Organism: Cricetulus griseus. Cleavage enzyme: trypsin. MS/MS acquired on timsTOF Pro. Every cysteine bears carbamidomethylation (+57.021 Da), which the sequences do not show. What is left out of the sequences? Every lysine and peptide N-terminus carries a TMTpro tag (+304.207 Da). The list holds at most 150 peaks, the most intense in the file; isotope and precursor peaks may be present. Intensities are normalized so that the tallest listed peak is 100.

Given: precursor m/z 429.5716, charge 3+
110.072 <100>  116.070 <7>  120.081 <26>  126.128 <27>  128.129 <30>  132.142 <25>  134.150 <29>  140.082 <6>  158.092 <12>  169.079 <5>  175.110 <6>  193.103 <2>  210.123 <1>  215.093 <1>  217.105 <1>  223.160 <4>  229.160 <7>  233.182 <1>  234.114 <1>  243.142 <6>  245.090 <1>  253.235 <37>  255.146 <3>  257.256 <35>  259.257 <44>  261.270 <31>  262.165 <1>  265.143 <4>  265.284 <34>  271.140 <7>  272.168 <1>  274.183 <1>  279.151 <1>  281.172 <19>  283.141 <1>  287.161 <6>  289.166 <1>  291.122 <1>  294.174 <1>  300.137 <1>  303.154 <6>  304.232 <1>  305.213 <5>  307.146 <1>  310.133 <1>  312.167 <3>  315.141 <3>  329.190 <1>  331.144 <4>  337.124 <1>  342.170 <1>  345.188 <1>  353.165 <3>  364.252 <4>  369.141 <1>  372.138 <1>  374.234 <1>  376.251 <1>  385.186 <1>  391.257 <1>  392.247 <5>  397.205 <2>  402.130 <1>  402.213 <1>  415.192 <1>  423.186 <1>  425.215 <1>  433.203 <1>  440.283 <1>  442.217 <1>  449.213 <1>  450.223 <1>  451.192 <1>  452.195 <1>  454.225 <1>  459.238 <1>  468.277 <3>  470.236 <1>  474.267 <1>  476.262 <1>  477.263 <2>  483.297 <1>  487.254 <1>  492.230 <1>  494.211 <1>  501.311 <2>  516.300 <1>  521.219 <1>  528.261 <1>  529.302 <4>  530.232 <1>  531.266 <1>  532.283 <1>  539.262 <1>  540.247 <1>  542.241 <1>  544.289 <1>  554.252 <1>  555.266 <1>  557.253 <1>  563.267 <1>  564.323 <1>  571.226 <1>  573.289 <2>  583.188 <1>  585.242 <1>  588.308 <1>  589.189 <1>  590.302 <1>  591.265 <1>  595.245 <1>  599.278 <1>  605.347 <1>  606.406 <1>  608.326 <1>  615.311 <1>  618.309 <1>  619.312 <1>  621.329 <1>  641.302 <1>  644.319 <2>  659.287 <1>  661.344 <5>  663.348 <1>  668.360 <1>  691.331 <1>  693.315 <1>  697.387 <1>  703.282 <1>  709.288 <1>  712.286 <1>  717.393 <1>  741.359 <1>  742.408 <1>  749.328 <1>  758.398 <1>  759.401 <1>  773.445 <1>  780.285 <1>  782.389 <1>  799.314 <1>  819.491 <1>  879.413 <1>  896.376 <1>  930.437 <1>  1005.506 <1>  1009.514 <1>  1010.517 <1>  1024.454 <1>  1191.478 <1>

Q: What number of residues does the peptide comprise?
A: Its length is 9 residues.

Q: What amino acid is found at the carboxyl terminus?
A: Arginine (R).

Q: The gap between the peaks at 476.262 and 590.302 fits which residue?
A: The observed gap, 114.040, agrees with the residue mass of asparagine (N), 114.043.

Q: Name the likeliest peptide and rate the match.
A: SHPANFGPR 0.99

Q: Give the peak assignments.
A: 272.168 (y2), 329.190 (y3), 476.262 (y4), 590.302 (y5), 661.344 (y6), 758.398 (y7), 392.247 (b1), 529.302 (b2), 697.387 (b4), 158.092 (y1-17), 255.146 (y2-17), 312.167 (y3-17), 459.238 (y4-17), 573.289 (y5-17), 644.319 (y6-17), 741.359 (y7-17), 364.252 (a1), 501.311 (a2), 283.141 (int PAN), 110.072 (imm(H)), 120.081 (imm(F)), 305.213 (intact tag), 126.128 (tag reporter), 128.129 (tag reporter), 132.142 (tag reporter), 134.150 (tag reporter)